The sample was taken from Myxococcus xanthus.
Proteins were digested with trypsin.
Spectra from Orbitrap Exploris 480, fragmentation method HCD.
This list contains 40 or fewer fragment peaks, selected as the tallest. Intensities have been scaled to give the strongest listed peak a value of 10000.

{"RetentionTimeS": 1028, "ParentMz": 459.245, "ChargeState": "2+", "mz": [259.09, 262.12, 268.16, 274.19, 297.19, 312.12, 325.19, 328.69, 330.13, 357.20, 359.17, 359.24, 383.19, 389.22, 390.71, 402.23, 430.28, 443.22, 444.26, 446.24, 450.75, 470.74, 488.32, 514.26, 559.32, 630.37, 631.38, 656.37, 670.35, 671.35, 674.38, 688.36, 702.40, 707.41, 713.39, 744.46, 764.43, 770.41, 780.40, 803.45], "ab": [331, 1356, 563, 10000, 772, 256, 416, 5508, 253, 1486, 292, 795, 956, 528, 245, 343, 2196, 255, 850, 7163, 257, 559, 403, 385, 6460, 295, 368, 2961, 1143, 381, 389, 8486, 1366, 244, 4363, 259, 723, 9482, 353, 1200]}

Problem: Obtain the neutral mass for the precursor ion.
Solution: It comes to 916.475 Da, via (m/z − 1.00728) × 2.

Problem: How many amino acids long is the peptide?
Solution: Number of residues: 9.

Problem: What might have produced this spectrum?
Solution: FGGPIGDVR - 99%

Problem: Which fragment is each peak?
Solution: 262.12 (b3), 268.16 (internal-GPI), 274.19 (y2), 325.19 (internal-GGPI), 328.69 (y6^2), 357.20 (y7^2), 359.17 (b4), 383.19 (internal-PIGD), 389.22 (y3), 446.24 (y4), 559.32 (y5), 656.37 (y6), 713.39 (y7), 770.41 (y8)